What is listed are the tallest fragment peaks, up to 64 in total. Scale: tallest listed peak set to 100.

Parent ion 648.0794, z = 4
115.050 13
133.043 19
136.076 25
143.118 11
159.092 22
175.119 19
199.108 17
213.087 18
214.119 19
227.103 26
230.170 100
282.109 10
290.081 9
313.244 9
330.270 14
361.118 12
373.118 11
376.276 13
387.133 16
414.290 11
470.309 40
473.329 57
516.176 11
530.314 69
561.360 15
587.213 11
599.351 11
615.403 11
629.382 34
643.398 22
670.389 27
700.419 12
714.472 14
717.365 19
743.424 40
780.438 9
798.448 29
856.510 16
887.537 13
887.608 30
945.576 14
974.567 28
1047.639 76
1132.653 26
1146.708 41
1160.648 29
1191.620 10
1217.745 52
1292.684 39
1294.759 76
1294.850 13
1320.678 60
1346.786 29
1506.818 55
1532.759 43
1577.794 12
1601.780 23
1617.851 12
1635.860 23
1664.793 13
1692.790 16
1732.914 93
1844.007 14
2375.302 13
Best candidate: (tmt)-DAGGK(tmt)SWC(cam)PDC(cam)VQAEPVVR
Confidence in the match: very high, 99%
Elemental formula: C105[13C]8H179N29[15N]2O34S2
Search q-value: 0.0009
Taxon: Homo sapiens
Observed mass: 2588.288 Da
Ion assignments:
230.170 → cleaved tag
1320.678 → b8
1532.759 → b10
470.309 → y4
1292.684 → a8
798.448 → y7
1160.648 → b7
974.567 → b6
670.389 → y6
1132.653 → a7
159.092 → imm W
133.043 → imm C(cam)
175.119 → y1
1692.790 → b11
1664.793 → a11
887.537 → b5
373.118 → int(C(cam)PD)
599.351 → y5
780.438 → y7-H2O

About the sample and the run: The sample was obtained from Homo sapiens. Experimental condition: material: esophageal biopsy; multiplexed: Barrett's esophagus, paired adjacent normal and non-Barrett's control biopsies. The protein sample was treated with trypsin for digestion. Spectra from Q Exactive HF-X. Where isotope peaks gave a fragment's charge, it was converted to its singly charged m/z.